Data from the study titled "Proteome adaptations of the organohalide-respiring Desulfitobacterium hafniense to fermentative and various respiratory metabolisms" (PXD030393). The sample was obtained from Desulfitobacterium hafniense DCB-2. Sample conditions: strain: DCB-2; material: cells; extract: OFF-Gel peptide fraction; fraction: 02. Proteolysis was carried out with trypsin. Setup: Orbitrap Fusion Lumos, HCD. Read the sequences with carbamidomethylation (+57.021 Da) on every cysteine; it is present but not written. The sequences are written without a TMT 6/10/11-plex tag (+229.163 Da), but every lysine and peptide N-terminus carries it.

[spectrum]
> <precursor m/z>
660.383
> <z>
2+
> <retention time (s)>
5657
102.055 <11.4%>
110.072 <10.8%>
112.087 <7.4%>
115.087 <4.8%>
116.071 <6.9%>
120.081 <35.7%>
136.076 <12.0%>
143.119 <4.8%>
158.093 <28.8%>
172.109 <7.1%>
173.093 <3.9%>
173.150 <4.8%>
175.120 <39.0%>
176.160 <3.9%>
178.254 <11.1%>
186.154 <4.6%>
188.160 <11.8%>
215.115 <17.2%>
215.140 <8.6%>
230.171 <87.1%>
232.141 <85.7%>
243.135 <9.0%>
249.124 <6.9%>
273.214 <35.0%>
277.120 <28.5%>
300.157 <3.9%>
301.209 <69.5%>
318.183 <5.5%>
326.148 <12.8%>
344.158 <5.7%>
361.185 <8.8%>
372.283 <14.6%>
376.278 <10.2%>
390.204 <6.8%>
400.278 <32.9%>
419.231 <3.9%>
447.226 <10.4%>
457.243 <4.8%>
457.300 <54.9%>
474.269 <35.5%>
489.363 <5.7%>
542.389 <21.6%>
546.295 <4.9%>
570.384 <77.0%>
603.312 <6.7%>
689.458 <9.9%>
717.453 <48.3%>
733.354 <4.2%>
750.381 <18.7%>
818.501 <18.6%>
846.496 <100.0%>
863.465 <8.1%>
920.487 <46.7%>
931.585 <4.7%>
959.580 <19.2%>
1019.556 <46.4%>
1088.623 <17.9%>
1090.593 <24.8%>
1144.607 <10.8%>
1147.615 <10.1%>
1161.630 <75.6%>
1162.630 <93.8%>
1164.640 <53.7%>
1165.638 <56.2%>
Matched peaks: {"102.055": "Imm-E", "112.087": "Imm-R-NH3", "120.081": "Imm-F", "158.093": "y1-NH3", "175.120": "y1", "215.115": "y2-NH3", "215.140": "internal EI-CO", "230.171": "whole tag", "232.141": "y2", "243.135": "internal EI", "249.124": "internal FE-CO", "273.214": "a1", "277.120": "internal FE", "300.157": "internal IEG", "301.209": "b1", "318.183": "internal GIF", "344.158": "y3-NH3", "361.185": "y3", "372.283": "a2", "390.204": "internal IFE", "400.278": "b2", "447.226": "internal GIFE", "457.243": "y4-NH3", "457.300": "b3", "474.269": "y4", "542.389": "a4", "570.384": "b4", "603.312": "y5", "689.458": "a5", "717.453": "b5", "733.354": "y6-NH3", "750.381": "y6", "818.501": "a6", "846.496": "b6", "863.465": "y7", "920.487": "y8", "931.585": "a7", "959.580": "b7", "1019.556": "y9", "1088.623": "b8"}
Call: AVGIFEIEGR - 0.99
PTMs: only the fixed ones | Chemical formula: C57[13C]4H99N14[15N]O17 | Theoretical neutral mass: 1318.7448 Da | Explained intensity: 71% | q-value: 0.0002 | Measured neutral mass: 1318.751 Da